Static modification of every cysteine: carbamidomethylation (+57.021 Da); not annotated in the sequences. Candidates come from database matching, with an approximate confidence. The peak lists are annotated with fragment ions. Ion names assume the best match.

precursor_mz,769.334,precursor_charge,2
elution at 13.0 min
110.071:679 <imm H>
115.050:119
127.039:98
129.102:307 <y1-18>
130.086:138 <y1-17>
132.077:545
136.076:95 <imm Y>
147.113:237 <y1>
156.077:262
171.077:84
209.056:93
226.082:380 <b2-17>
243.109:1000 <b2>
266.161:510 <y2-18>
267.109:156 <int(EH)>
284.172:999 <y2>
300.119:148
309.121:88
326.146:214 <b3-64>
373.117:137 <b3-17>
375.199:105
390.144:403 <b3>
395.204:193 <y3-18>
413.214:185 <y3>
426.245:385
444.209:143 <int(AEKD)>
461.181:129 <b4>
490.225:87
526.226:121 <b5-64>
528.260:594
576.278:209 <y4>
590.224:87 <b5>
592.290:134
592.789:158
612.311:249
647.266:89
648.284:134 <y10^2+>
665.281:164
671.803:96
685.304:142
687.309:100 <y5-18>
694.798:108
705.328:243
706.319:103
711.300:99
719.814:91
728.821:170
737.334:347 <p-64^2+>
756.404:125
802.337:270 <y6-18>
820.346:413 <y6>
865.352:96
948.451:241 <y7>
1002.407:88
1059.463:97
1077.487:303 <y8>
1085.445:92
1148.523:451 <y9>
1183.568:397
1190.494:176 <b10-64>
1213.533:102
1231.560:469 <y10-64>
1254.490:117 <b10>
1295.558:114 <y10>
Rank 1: NQM[Oxidation]AEKDEYEHK
Estimated confidence: near certain, 99%
Elemental formula: C63H96N18O25S
Theoretical neutral mass: 1536.6515 Da
Bond coverage: 9 of 11
Protein: Heat shock-related 70 kDa protein 2 (HSPA2, P54652)
Position in protein: 587-598
Organism: Homo sapiens
Precursor neutral mass: 1536.653 Da

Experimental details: Sampled organism(s): Homo sapiens. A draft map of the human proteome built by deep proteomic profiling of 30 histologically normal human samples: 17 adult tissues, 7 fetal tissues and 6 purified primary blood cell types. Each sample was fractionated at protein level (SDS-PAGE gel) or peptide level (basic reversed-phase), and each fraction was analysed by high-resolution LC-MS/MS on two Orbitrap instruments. Conditions of this sample: clinical group: histologically normal; time: adult; material: testis; extract: basic reversed-phase peptide fractionation; method: basic reversed-phase fractionation, LTQ Orbitrap Elite; fraction: 08. Cleavage enzyme: trypsin. These are HCD spectra.